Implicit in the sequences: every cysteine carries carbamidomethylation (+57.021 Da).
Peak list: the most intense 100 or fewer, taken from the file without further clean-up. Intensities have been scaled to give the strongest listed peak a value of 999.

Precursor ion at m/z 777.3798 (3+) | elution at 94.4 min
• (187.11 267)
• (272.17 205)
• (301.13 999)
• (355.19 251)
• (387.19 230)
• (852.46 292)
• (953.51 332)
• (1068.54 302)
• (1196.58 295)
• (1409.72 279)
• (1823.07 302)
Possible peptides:
- YHSWTFVNVQDTGSVSHLPR	90%
PTMs: none
Precursor error: -2.7 ppm
Share of listed intensity explained: 79%
Bonds covered: 7 of 19
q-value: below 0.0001
From protein: Uncharacterized protein (CHLRE_09g387949v5, A8J135)
Location: 304-323
Species: Chlamydomonas reinhardtii
Peak identities:
301.13,b2
953.51,y9
1068.54,y10
1196.58,y11
852.46,y8
1409.72,y13
187.11,internal-SV
272.17,y2

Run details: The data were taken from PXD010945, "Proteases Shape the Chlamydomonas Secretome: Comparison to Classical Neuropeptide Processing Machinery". The biological source of the sample is Chlamydomonas reinhardtii. Conditions of this sample: material: soluble secretome of mating gametes; extract: SDS-PAGE gel slice, tryptic digest. The digesting enzyme was trypsin. For these measurements the instrument was Orbitrap Fusion.